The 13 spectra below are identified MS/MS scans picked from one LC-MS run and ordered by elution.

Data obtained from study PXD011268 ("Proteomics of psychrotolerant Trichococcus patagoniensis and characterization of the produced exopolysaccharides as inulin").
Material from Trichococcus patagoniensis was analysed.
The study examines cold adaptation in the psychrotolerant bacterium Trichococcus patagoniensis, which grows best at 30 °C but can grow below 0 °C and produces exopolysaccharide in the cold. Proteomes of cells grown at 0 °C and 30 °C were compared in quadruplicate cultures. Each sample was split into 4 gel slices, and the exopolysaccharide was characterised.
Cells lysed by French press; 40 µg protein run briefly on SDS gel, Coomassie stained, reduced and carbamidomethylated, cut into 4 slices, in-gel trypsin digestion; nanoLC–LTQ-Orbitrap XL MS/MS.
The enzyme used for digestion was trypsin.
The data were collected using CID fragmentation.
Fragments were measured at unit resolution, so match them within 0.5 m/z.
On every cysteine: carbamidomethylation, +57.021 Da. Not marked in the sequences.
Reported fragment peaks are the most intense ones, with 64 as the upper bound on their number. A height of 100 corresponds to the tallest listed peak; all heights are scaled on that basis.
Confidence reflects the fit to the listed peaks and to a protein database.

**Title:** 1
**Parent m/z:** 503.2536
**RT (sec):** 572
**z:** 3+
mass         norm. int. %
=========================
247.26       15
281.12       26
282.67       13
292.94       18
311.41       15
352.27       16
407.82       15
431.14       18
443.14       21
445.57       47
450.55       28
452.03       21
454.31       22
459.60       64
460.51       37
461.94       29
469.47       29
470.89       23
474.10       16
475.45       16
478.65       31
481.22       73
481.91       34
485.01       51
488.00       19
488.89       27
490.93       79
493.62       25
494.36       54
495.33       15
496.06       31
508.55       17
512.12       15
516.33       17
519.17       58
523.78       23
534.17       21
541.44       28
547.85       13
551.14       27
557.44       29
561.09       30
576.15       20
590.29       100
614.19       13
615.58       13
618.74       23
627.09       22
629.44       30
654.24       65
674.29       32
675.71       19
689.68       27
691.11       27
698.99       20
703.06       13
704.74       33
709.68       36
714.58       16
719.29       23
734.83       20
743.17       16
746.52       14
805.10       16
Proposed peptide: VTEKEM(ox)ALAGGNGSK
How sure: near certain
Intensity explained: 20%
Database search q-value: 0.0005
Residues the ladder does not order: E3-A7, G11-K15
Fragment annotation:
352.27,y8++
459.60,b8++
519.17,y6
523.78,b10++
590.29,y7
654.24,y13++
704.74,y14++

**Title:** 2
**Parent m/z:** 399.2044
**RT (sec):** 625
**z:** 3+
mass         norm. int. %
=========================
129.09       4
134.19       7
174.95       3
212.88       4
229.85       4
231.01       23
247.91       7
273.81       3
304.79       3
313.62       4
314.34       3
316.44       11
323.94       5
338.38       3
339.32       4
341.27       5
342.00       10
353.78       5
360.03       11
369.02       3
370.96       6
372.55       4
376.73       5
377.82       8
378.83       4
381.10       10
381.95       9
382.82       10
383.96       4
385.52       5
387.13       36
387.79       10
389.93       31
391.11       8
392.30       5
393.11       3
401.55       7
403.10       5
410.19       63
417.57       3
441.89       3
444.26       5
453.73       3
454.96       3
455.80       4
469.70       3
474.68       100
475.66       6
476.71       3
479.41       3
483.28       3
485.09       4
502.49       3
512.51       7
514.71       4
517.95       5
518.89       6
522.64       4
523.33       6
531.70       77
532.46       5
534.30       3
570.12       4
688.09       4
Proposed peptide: KKYNATIEND
How sure: near certain
Intensity explained: 45%
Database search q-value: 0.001
Residues the ladder does not order: K1-I7
Fragment annotation:
134.19,y1
231.01,y2-NH3
360.03,y3-NH3
410.19,b7++
474.68,b8++
531.70,b9++

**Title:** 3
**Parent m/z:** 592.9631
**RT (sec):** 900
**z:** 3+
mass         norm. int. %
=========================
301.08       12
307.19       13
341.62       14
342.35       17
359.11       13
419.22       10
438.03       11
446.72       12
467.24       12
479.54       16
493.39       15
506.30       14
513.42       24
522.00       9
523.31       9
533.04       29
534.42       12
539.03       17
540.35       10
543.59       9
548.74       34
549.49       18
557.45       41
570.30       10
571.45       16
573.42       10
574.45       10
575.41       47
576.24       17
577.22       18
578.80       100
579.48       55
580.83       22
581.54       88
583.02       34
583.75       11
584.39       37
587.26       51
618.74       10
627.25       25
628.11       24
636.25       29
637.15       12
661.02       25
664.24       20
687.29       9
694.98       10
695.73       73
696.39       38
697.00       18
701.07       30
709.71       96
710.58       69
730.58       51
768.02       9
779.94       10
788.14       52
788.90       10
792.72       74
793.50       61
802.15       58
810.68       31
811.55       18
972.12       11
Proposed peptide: YHRRPGSMGAASFPSR
How sure: near certain
Intensity explained: 25%
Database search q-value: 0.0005
Residues the ladder does not order: Y1-H2, G6-M8, A11-S12, P14-S15
Fragment annotation:
301.08,b2
307.19,b4++
359.11,y3
493.39,b8++
506.30,y4
522.00,b9++
534.42,y11++
557.45,b10++
583.02,y12++
587.26,parent-H2O+++
636.25,b12++
661.02,y13++
664.24,y6
709.71,b13++
802.15,b15++

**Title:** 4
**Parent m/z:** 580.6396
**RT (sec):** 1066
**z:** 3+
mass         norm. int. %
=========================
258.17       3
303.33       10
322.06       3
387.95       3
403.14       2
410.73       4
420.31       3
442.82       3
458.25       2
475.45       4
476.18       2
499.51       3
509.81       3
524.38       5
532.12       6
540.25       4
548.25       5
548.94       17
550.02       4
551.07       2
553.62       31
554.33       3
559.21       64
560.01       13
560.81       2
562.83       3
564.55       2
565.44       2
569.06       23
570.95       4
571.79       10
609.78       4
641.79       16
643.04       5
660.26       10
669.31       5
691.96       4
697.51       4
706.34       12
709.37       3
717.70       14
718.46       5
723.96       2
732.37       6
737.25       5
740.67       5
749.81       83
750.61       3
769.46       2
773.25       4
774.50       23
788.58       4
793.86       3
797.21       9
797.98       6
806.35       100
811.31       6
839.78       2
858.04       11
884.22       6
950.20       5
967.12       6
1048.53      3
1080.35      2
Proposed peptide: KLSEYAM(ox)QLQEKQK
How sure: near certain
Intensity explained: 40%
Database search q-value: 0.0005
Residues the ladder does not order: Y5-A6, M7-Q8, Q10-E11, K12-K14
Fragment annotation:
403.14,y3
458.25,b4
641.79,y10++
660.26,y5
669.31,b11++
706.34,y11++
749.81,y12++
773.25,y6
797.21,b13++ or y13-H2O++
806.35,y13++
1048.53,y8
1080.35,b9

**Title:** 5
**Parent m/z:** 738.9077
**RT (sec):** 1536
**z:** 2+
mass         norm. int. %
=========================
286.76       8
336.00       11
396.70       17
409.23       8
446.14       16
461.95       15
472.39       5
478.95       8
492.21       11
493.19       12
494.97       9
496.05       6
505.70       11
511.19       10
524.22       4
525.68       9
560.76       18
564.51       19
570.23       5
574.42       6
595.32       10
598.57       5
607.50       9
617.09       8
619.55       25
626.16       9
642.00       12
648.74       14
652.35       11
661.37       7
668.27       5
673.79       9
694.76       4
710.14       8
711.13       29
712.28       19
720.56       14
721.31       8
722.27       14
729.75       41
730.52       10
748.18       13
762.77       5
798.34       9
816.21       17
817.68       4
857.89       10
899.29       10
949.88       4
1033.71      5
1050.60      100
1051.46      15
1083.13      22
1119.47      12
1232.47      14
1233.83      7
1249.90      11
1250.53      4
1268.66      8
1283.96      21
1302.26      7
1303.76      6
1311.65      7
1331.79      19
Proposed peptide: IISITNSSTNSLAR
How sure: near certain
Intensity explained: 33%
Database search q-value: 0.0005
Residues the ladder does not order: S3-I4, T5-S7, T9-N10, S11-R14
Fragment annotation:
409.23,b4-H2O
446.14,y4
525.68,y10++
661.37,y6
729.75,parent-H2O++
748.18,y7
798.34,b8-H2O
816.21,b8
899.29,b9-H2O
1050.60,y10
1051.46,y10 M+1
1232.47,y12-H2O
1250.53,y12

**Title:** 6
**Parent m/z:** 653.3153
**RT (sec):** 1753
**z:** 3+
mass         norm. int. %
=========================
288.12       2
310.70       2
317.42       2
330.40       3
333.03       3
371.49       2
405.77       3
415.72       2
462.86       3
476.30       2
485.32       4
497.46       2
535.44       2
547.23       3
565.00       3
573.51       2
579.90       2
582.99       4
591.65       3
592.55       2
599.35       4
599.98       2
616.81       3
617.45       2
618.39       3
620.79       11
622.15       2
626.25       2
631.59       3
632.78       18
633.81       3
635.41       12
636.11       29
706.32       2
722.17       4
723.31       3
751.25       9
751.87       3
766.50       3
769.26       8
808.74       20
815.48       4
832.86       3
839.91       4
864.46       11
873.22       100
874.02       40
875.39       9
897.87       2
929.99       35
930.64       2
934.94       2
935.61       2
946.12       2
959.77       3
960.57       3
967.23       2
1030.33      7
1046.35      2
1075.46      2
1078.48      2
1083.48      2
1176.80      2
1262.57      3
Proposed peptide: VLEDNFGEDEM(ox)AVAFKK
How sure: very likely
Intensity explained: 45%
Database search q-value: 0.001
Residues the ladder does not order: N5-F6, G7-E10, M11-A14, F15-K17
Fragment annotation:
405.77,y7++
620.79,y11++
751.25,y13++
769.26,b14++
808.74,y14++
864.46,y15-H2O++
873.22,y15++
929.99,y16++

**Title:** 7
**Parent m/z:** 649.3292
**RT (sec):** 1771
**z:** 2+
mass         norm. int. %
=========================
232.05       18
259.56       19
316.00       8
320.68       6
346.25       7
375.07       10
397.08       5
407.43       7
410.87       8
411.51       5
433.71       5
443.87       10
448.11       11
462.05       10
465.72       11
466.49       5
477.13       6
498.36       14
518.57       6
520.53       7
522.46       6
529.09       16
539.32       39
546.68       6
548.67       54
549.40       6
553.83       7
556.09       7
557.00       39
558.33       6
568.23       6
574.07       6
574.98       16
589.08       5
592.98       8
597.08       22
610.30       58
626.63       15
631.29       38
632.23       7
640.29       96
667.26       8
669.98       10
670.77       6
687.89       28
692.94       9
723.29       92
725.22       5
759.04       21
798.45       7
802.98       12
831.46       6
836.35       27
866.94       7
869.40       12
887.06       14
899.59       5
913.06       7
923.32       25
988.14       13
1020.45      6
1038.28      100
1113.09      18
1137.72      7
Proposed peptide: CVDSILAQTYK
How sure: near certain
Intensity explained: 59%
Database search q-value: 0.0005
Residues the ladder does not order: C1-V2, Y10-K11
Fragment annotation:
232.05,a2
375.07,b3
410.87,y3
443.87,b4-H2O
462.05,b4 or y8++
539.32,y4
557.00,b5-H2O
574.98,b5
592.98,y5-NH3
610.30,y5
640.29,parent-H2O++
669.98,b6-H2O
687.89,b6
723.29,y6
759.04,b7
836.35,y7
887.06,b8
923.32,y8
988.14,b9
1038.28,y9

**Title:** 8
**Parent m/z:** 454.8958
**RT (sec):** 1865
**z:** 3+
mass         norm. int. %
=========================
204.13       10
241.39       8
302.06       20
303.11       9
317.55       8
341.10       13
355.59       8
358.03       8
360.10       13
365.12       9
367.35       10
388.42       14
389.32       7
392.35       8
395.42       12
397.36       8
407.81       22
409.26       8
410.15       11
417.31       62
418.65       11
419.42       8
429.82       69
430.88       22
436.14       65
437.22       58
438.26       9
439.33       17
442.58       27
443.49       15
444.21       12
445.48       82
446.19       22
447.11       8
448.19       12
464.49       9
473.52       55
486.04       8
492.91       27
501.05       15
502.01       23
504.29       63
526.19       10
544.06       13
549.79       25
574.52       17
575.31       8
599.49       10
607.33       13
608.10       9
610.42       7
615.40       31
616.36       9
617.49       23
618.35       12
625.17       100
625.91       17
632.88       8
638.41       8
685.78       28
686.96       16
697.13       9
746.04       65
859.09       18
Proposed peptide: MDSEIGLLSGGQR
How sure: near certain
Intensity explained: 17%
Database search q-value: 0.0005
Residues the ladder does not order: M1-G6, G11-R13
Fragment annotation:
317.55,b6++
360.10,y3
417.31,y4
473.52,b9++
504.29,y5
617.49,y6
618.35,y6 M+1

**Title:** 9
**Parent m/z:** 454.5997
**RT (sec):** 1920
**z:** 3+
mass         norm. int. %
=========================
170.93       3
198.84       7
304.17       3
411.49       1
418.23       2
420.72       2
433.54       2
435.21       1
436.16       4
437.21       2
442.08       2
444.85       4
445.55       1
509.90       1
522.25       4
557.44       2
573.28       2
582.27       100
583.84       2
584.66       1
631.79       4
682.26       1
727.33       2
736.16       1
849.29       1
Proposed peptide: VVGEKLTLAFER
How sure: near certain
Intensity explained: 82%
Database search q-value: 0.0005
Residues the ladder does not order: G3-T7, A9-F10, E11-R12
Fragment annotation:
170.93,a2
198.84,b2
304.17,y2
420.72,b8++
522.25,y4
573.28,y10-H2O++
582.27,y10++
631.79,y11++
727.33,b7

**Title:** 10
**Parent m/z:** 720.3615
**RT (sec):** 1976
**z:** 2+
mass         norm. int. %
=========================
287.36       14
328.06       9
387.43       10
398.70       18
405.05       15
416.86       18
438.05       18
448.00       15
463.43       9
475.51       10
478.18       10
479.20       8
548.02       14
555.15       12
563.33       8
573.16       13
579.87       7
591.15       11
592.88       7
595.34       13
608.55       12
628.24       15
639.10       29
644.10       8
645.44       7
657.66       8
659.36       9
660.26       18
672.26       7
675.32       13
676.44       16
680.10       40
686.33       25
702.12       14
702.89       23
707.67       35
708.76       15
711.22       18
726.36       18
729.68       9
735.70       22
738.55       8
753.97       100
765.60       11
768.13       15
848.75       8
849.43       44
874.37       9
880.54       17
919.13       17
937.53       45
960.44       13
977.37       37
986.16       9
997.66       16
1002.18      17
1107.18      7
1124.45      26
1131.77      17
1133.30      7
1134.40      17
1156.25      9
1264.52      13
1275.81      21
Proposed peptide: TDVFQYPAIEEK
How sure: very likely
Intensity explained: 28%
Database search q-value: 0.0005
Residues the ladder does not order: T1-V3, P7-I9, E10-K12
Fragment annotation:
405.05,y3
563.33,a5
573.16,b5-H2O
591.15,b5
686.33,y6
711.22,parent-H2O++
753.97,b6
849.43,y7
960.44,y8-NH3
977.37,y8
1124.45,y9

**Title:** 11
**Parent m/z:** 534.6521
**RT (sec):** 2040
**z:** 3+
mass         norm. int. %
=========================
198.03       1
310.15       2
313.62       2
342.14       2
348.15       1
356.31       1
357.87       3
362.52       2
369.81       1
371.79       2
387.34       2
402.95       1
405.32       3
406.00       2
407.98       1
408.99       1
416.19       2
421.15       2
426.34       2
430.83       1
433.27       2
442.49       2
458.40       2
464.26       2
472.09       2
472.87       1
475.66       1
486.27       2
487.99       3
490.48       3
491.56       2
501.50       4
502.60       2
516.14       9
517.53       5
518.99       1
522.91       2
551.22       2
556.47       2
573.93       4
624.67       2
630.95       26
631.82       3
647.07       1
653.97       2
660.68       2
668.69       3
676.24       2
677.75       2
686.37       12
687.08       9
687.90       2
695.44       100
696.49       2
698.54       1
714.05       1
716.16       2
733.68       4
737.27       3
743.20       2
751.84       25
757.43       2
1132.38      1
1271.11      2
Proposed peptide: VLENGFIDKIVARK
How sure: near certain
Intensity explained: 58%
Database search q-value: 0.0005
Residues the ladder does not order: G5-K14
Fragment annotation:
342.14,b3
464.26,y12+++
556.47,b10-H2O++
573.93,y10++
630.95,y11++
686.37,y12-H2O++
695.44,y12++
751.84,y13++

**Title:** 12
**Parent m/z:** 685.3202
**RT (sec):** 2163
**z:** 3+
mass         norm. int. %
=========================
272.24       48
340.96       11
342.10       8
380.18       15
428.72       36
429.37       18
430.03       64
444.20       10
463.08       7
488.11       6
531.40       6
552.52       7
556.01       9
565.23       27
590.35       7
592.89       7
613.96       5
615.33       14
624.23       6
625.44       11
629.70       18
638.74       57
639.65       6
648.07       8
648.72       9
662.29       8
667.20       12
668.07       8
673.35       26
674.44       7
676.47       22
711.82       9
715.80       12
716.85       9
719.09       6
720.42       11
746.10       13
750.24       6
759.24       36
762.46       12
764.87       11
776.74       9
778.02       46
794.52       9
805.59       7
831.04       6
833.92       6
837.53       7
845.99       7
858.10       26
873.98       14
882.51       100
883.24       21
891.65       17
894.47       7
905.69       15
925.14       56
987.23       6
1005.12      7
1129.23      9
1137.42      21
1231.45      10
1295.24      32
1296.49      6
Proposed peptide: LICDIYM(ox)PDGTPFAGDPR
How sure: near certain
Intensity explained: 42%
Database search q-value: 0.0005
Residues the ladder does not order: L1-D4, P8-D9, G10-T11, F13-A14, G15-D16, P17-R18
Fragment annotation:
272.24,y2
380.18,y7++
444.20,y4
565.23,y11++
615.33,b5
629.70,y12-H2O++
638.74,y12++
648.72,b11++
662.29,y6
720.42,y13++
750.24,a6
759.24,y7
776.74,y14++
778.02,b6
891.65,b16++
925.14,b7
1129.23,y11
1137.42,b9
1295.24,b11

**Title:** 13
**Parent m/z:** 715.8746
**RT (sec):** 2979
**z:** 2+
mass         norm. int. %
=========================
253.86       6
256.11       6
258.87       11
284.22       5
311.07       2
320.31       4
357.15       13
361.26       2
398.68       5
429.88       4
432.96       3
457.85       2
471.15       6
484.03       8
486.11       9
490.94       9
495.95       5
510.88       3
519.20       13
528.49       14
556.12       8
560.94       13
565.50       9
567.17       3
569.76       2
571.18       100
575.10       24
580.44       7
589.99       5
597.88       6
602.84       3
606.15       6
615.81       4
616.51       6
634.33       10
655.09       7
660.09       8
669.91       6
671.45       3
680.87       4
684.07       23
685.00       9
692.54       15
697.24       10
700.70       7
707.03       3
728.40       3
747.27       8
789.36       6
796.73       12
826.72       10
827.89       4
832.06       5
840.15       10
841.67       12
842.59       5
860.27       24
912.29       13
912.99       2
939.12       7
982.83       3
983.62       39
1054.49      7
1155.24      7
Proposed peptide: FGDGAADLLPIWR
How sure: near certain
Intensity explained: 42%
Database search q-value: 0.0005
Residues the ladder does not order: F1-G4, P10-I11, W12-R13
Fragment annotation:
361.26,y2
519.20,b6
571.18,y4
606.15,a7
634.33,b7
684.07,y5
685.00,y5 M+1
747.27,b8
860.27,b9
912.29,y7
983.62,y8
1054.49,y9